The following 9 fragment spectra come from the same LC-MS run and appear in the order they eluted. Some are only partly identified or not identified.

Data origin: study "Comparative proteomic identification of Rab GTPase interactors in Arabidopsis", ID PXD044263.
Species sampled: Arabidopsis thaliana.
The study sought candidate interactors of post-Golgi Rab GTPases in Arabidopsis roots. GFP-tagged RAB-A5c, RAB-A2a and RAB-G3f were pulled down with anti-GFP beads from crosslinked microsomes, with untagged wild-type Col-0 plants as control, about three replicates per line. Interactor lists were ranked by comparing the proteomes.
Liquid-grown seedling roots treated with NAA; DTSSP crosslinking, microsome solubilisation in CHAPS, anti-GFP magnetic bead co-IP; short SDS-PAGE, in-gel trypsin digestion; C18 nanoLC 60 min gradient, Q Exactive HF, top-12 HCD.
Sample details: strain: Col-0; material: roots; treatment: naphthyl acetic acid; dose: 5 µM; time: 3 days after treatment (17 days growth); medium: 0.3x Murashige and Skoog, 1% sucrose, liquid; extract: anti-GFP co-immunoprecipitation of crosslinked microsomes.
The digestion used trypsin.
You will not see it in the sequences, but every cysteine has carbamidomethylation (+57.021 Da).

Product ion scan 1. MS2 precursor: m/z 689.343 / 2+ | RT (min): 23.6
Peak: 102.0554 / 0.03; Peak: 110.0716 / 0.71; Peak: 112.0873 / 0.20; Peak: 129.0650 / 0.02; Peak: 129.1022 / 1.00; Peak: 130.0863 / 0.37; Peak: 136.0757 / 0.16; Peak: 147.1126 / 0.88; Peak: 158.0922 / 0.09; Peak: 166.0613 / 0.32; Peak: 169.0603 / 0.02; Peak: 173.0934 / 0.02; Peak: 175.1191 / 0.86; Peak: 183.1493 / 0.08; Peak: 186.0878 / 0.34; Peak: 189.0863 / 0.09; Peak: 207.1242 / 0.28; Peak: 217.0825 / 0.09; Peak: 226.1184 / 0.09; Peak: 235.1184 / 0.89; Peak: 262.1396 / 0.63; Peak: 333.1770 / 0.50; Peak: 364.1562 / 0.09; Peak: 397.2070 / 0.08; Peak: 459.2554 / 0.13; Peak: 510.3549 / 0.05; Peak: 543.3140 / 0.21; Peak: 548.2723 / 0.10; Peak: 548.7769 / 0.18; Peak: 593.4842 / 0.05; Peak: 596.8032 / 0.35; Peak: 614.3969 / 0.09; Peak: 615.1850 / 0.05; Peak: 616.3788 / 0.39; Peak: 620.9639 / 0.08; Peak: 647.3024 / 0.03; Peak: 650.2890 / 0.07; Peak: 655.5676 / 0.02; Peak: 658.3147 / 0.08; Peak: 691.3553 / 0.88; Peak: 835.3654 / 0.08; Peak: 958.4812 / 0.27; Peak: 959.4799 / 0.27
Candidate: GQPHEQASPIADK
Conf.: 85%
Annotated peaks: y1 (147.1126); y2 (262.1396); y3 (333.1770); y5 (543.3140); y9 (958.4812); y10 2+ (548.2723); y11 2+ (596.8032); b2 (186.0878); b8 (835.3654); y1-H2O (129.1022); y1-NH3 (130.0863); b2-NH3 (169.0603); a2 (158.0922); internal-PH-CO (207.1242); internal-QP (226.1184); internal-PH (235.1184); internal-PIAD (397.2070); internal-PHEQAS (650.2890); E immonium (102.0554); H immonium (110.0716); y9 isotope (959.4799)

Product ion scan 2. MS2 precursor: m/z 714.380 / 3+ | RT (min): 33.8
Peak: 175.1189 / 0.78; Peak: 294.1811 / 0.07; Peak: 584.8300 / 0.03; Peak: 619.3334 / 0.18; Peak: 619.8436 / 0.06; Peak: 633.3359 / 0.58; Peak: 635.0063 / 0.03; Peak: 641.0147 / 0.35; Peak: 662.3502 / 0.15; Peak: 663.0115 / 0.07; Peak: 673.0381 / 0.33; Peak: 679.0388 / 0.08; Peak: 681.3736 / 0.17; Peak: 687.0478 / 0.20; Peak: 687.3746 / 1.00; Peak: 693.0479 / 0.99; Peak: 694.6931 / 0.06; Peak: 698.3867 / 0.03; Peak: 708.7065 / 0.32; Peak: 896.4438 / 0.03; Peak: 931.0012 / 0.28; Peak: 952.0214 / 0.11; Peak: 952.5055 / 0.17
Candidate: not identified

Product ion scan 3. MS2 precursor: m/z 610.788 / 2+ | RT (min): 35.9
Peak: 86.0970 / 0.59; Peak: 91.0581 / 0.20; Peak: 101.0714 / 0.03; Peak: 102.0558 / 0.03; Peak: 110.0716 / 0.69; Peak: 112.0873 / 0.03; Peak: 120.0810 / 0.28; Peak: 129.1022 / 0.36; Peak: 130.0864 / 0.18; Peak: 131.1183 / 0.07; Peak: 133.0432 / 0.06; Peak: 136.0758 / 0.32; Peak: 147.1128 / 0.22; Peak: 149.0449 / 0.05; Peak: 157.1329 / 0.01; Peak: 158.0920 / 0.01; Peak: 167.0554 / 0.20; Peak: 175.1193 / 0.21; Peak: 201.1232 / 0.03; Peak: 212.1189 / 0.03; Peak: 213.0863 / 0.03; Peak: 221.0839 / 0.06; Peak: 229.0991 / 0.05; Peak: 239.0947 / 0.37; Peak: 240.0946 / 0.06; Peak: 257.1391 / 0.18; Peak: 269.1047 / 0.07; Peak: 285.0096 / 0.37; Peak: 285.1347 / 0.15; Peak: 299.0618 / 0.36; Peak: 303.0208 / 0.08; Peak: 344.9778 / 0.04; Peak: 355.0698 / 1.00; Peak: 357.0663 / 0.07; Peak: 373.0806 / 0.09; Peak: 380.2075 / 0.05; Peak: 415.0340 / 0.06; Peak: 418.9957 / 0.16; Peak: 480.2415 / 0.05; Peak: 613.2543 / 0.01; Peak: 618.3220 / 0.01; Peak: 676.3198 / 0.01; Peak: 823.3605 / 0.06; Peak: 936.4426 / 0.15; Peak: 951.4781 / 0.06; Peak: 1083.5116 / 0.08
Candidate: HFISCCLQR
Conf.: 75%
Annotated peaks: y1 (175.1193); y6 (823.3605); y7 (936.4426); y8 (1083.5116); b2 (285.1347); y1-NH3 (158.0920); b3-H2O (380.2075); a2 (257.1391); L/I immonium (86.0970); Q immonium (101.0714); H immonium (110.0716); R-NH3 immonium (112.0873); F immonium (120.0810); C(cam) immonium (133.0432)

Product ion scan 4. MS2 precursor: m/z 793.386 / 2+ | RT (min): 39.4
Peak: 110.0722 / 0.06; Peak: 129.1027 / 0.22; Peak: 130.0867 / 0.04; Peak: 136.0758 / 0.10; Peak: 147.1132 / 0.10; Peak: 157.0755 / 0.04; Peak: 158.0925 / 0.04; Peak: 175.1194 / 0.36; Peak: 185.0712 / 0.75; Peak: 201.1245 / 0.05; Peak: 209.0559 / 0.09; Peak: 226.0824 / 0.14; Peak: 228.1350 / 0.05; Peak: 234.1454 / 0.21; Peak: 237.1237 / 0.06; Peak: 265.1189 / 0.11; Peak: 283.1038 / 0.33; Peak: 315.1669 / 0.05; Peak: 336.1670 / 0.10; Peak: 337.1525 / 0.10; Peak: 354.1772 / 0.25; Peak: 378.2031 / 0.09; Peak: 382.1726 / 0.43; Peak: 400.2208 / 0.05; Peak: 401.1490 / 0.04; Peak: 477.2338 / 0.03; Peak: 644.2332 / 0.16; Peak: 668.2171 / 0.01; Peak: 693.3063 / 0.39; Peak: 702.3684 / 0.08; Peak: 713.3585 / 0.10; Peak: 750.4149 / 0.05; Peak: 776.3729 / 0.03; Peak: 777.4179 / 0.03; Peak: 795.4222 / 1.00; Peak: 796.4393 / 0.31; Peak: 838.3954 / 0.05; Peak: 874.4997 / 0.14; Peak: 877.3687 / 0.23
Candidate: no peptide assigned

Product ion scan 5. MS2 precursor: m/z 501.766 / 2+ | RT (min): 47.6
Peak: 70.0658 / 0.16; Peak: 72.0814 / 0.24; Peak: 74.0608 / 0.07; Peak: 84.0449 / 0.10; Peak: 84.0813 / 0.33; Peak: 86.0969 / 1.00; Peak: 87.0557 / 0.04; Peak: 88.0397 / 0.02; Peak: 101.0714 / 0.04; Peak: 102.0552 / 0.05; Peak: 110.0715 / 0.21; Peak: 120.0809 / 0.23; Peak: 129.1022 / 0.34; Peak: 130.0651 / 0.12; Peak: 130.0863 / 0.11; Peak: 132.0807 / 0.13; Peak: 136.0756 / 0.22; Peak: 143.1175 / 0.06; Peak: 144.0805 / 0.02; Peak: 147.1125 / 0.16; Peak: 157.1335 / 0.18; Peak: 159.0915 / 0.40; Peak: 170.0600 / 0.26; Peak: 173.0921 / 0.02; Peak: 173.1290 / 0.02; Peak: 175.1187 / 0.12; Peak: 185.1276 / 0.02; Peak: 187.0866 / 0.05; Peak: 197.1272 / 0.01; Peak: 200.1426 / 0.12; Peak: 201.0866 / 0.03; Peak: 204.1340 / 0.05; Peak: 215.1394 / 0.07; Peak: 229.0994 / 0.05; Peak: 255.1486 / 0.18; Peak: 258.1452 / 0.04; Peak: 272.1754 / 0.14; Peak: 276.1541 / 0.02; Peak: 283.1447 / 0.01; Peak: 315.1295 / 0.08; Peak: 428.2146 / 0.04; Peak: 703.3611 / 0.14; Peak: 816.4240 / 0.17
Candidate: WILDVGDGK
Conf.: 70%
Other candidates: WLAENLEK 15%
The evidence is split between these peptides.
Annotated peaks (best match): y1 (147.1125); y2 (204.1340); y7 (703.3611); y1-H2O (129.1022); y1-NH3 (130.0863); a2 (272.1754); V immonium (72.0814); K-NH3 immonium (84.0813); L/I immonium (86.0969); D immonium (88.0397); W immonium (159.0915)

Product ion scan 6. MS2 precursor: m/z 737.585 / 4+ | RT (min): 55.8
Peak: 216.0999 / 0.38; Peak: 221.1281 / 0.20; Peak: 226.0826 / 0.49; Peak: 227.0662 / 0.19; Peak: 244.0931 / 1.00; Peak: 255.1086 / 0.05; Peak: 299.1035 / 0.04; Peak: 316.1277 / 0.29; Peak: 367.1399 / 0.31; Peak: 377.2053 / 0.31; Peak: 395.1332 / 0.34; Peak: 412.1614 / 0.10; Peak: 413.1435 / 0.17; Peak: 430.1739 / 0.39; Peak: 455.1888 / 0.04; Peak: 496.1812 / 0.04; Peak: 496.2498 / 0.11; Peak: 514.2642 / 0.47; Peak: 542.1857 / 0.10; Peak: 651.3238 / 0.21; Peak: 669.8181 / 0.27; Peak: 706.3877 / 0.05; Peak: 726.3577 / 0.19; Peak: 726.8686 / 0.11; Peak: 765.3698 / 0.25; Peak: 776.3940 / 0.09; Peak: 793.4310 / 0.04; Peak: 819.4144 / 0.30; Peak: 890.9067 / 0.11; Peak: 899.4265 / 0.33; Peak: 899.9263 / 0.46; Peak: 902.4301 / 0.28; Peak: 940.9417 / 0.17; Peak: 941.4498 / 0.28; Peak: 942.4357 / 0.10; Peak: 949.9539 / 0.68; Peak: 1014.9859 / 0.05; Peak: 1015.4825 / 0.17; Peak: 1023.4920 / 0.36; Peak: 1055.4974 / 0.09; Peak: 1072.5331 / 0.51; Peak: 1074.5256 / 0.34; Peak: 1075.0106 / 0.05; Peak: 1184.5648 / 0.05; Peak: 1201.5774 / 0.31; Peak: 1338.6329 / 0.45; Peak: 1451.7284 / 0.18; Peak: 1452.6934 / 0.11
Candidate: no confident match

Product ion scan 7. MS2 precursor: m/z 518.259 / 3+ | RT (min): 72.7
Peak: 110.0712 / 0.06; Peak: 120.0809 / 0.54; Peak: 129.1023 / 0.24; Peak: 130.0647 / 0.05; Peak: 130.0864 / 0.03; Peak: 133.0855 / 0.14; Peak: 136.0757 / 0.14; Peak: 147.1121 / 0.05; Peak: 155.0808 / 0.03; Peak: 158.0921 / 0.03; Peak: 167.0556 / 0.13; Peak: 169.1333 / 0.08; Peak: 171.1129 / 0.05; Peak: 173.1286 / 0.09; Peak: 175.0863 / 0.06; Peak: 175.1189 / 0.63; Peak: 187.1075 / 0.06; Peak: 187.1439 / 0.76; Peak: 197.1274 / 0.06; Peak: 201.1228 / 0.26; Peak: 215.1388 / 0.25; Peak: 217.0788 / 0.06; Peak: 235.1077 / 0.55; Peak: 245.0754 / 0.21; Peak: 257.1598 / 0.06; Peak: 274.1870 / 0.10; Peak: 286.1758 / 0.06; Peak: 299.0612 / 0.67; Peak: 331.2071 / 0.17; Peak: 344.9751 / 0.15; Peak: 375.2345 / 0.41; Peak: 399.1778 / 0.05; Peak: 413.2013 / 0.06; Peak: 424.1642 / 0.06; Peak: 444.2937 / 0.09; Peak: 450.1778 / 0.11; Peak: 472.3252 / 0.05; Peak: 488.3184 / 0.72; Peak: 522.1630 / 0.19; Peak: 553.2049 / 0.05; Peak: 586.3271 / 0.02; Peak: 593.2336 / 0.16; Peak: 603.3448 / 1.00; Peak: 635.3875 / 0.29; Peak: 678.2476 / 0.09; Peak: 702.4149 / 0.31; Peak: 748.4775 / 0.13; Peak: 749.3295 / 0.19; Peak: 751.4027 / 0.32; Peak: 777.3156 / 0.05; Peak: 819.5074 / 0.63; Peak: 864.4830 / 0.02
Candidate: unassigned

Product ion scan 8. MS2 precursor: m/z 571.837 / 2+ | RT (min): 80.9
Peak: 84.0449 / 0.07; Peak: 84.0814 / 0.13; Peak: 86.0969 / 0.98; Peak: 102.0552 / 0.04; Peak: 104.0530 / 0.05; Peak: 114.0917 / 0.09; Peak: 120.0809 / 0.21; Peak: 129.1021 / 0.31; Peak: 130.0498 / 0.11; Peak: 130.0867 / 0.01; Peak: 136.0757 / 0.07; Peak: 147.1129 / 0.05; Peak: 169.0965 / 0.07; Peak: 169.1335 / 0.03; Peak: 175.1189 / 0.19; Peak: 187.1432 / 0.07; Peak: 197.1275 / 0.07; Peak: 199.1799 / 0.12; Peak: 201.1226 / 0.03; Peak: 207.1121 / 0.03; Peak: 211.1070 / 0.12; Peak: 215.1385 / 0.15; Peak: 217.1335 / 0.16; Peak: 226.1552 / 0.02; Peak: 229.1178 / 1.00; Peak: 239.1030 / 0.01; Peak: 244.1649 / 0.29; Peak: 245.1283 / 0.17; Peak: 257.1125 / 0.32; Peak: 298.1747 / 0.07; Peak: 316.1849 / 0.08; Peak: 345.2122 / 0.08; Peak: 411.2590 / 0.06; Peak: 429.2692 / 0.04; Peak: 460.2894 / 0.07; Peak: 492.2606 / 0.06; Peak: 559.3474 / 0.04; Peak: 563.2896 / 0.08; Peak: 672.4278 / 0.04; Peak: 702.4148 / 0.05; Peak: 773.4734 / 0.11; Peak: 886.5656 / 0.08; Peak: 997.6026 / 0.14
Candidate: [+42.0106]-SVLELGELIK
Conf.: 75%
Annotated peaks: y1 (147.1129); y5 (559.3474); y6 (672.4278); b1 (130.0498); b2 (229.1178); y1-H2O (129.1021); y1-NH3 (130.0867); b2-H2O (211.1070); a1 (102.0552); a2 (201.1226); E-H2O immonium (84.0449); K-NH3 immonium (84.0814); L/I immonium (86.0969)

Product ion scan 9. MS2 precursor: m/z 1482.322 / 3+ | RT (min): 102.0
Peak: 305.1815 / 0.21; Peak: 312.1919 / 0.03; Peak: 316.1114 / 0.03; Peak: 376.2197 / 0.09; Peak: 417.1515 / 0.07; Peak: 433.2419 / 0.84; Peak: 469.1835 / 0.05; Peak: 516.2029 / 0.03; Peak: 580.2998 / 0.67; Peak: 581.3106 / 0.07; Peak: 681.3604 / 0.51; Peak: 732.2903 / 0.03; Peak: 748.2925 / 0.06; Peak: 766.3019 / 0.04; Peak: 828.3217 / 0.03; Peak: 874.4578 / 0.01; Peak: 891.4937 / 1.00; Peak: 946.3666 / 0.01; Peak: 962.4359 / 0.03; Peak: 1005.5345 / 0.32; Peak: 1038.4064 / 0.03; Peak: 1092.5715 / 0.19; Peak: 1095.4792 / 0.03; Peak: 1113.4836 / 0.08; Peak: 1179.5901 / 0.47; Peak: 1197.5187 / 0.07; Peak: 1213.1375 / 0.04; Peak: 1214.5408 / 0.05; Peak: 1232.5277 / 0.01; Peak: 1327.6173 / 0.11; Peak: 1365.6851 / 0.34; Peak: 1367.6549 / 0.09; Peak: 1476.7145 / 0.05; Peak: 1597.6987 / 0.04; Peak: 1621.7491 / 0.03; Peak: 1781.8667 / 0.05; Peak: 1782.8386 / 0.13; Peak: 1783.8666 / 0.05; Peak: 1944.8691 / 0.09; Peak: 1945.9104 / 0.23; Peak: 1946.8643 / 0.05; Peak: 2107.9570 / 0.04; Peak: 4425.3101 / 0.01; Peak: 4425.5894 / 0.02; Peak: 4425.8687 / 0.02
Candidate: no confident match